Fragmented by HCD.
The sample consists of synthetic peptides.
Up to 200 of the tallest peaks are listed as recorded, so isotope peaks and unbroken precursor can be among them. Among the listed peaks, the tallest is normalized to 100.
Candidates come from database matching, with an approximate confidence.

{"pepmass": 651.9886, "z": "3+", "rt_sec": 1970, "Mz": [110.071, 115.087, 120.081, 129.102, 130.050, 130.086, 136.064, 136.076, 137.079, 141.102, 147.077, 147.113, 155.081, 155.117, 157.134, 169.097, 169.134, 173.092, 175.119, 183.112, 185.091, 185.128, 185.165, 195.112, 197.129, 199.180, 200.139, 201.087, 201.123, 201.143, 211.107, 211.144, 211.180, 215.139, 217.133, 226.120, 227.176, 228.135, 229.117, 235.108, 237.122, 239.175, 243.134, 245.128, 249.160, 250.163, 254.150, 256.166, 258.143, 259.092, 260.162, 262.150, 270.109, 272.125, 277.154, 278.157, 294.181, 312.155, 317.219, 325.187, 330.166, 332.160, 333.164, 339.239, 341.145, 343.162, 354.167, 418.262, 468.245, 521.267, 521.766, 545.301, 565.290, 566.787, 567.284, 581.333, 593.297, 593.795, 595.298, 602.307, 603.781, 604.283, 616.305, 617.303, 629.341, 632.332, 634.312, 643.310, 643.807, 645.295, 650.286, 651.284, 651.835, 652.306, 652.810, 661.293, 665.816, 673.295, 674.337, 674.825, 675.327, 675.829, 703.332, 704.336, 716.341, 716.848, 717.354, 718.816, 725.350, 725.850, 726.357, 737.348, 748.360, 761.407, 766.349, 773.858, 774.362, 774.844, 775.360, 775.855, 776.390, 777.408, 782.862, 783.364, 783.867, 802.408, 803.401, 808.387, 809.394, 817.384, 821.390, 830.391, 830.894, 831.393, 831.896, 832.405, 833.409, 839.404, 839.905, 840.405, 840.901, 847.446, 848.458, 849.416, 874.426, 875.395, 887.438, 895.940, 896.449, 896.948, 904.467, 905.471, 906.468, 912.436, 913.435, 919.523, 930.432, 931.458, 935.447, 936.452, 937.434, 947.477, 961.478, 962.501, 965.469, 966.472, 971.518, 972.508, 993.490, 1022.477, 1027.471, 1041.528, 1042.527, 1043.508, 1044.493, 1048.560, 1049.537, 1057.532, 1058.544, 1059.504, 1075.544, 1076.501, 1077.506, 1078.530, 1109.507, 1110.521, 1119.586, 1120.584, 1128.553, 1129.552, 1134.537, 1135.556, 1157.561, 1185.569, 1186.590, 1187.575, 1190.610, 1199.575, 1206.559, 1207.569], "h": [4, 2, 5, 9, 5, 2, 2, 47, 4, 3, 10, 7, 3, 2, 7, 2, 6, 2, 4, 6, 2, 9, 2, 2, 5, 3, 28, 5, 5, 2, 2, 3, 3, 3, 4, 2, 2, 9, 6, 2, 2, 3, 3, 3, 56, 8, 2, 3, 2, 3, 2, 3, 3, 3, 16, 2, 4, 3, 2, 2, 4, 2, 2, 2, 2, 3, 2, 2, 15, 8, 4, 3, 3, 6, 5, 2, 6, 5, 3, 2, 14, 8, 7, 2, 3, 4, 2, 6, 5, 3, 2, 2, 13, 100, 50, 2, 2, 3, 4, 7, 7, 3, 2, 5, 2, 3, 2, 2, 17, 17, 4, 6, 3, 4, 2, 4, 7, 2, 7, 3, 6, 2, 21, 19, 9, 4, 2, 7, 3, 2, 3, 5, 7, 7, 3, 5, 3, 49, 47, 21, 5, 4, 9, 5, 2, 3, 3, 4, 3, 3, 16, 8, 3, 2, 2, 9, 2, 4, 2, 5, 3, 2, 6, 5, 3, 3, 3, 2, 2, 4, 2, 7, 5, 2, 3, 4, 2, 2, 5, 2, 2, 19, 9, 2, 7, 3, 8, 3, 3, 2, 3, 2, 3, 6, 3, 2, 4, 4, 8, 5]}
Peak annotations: 147.113 (y1 +K); 629.341 (y4 +YRY); 847.446 (y6 +AF); 904.467 (y7 +G); 1041.528 (y8 +H); 521.267 (y8^2); 1128.553 (y9 +S); 1185.569 (y10 +G); 593.297 (y10^2); 674.825 (y11^2 +Y); 725.350 (y12^2 +T); 782.862 (y13^2 +D); 839.404 (y14^2 +I); 895.940 (y15^2 +I); 277.154 (b2 +YI); 913.435 (b8); 129.102 (y1-H2O); 130.086 (y1-NH3); 147.077 (y2-NH3^2); 887.438 (y7-NH3); 665.816 (y11-H2O^2); 716.341 (y12-H2O^2); 773.858 (y13-H2O^2); 830.894 (y14-NH3^2); 808.387 (b7-H2O); 249.160 (a2); 199.180 (int(II-CO)); 201.123 (int(ID-CO)); 227.176 (int(II)); 229.117 (int(ID)); 312.155 (int(IDT-H2O)); 330.166 (int(IDT)); 110.071 (immonium H); 120.081 (immonium F); 136.076 (immonium Y); 137.079 (immonium Y M+1); 250.163 (a2 M+1); 278.157 (b2 M+1); 521.766 (y8^2 M+1); 593.795 (y10^2 M+1); 675.327 (y11^2 M+1); 675.829 (y11^2 M+2); 716.848 (y12-H2O^2 M+1); 717.354 (y12-H2O^2 M+2); 725.850 (y12^2 M+1); 726.357 (y12^2 M+2); 783.364 (y13^2 M+1); 783.867 (y13^2 M+2); 809.394 (b7-H2O M+1); 831.393 (y14-NH3^2 M+1); 831.896 (y14-NH3^2 M+2); 832.405 (y14-NH3^2 M+3); 839.905 (y14^2 M+1); 840.405 (y14^2 M+2); 840.901 (y14^2 M+3); 896.449 (y15^2 M+1); 896.948 (y15^2 M+2); 905.471 (y7 M+1); 906.468 (y7 M+2); 1042.527 (y8 M+1); 1129.552 (y9 M+1)
Candidates: {"YIIDTYGSHGAFYRYK": 0.99}
Elemental formula: C93H128N22O25; Calculated monoisotopic mass: 1952.9421 Da; Mass error: +1.0 ppm; Matched intensity: 44%; Precursor neutral mass: 1952.944 Da; Order taken from the database: A11-F12, Y13-Y15